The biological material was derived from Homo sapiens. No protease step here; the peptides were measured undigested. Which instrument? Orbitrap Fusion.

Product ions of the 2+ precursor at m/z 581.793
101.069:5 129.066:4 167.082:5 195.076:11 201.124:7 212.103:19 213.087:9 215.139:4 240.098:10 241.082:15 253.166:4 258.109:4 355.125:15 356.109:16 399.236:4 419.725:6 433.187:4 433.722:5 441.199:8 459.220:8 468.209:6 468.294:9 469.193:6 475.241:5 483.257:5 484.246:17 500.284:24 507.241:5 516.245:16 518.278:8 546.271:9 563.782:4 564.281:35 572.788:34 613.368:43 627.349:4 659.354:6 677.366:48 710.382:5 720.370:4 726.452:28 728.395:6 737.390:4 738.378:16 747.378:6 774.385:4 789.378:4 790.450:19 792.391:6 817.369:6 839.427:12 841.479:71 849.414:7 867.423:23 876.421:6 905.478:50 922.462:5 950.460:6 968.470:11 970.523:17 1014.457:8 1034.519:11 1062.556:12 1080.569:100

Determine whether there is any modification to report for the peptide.
Yes, the peptide is modified: oxidation on M8.

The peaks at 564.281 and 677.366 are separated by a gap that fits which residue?
The gap comes to 113.085. The residue that fits is leucine or isoleucine (L/I), residue mass 113.084.

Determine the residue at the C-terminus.
It is leucine or isoleucine (L/I).

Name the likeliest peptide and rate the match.
QEDLLREM(ox)I
Certainty: near certain

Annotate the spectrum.
101.069: a1, 215.139: y2-64, 240.098: b2-18, 241.082: b2-17, 258.109: b2, 355.125: b3-18, 356.109: b3-17, 399.236: int LRE, 433.187: int REM(ox), 433.722: b7-18^2+, 468.209: b4-18, 469.193: b4-17, 500.284: y4-64, 507.241: b8-18^2+, 516.245: b8^2+, 546.271: y4-18, 564.281: y4, 572.788: parent-18^2+, 613.368: y5-64, 659.354: y5-18, 677.366: y5, 726.452: y6-64, 737.390: b6-18, 738.378: b6-17, 790.450: y6, 841.479: y7-64, 867.423: b7-17, 905.478: y7, 970.523: y8-64, 1014.457: b8-17, 1034.519: y8

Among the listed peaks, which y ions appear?
y4, y5, y6, y7 and y8.

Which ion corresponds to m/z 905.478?
That peak, m/z 905.478, is y7: the last 7 residues (DLLREMI), charge 1+.

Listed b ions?
b2 and b8.